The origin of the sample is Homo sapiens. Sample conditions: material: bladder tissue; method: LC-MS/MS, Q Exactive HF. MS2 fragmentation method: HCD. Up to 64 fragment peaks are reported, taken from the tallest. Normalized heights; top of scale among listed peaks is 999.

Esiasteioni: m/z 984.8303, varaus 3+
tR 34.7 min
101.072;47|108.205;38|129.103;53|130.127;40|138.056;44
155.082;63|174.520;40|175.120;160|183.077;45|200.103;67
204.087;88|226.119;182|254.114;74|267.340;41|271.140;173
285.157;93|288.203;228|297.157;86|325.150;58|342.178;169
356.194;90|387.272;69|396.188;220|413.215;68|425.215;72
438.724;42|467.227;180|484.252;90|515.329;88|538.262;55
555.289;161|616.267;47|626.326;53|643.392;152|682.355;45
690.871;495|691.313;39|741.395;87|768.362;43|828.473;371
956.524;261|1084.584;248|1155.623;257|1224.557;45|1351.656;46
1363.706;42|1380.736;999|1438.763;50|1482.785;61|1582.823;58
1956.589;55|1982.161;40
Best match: QAAAAAAATNSANQQTTPQAQQGQQQVLR picked at isotope +1
Estimated probability: 90%
Molecular formula: C119H199N43O45
Monoisotopic mass: 2950.4605 Da
Bond coverage: 19 of 28
Precursor neutral mass: 2951.469 Da (M+1 peak)
Labelled peaks: 175.120 is y1 | 288.203 is y2 | 387.272 is y3 | 515.329 is y4 | 643.392 is y5 | 828.473 is y7 | 956.524 is y8 | 1084.584 is y9 | 1155.623 is y10 | 1380.736 is y12 | 690.871 is y12^2+ | 741.395 is y13^2+ | 1582.823 is y14 | 200.103 is b2 | 271.140 is b3 | 342.178 is b4 | 413.215 is b5 | 484.252 is b6 | 555.289 is b7 | 626.326 is b8 | 1363.706 is y12-17 | 682.355 is y12-17^2+ | 183.077 is b2-17 | 254.114 is b3-17 | 325.150 is b4-17 | 396.188 is b5-17 | 467.227 is b6-17 | 538.262 is b7-17 | 1224.557 is b14-17 | 101.072 is a1 | 226.119 is PQ internal | 285.157 is AAAA internal | 297.157 is PQA internal | 356.194 is QQV internal | 425.215 is PQAQ internal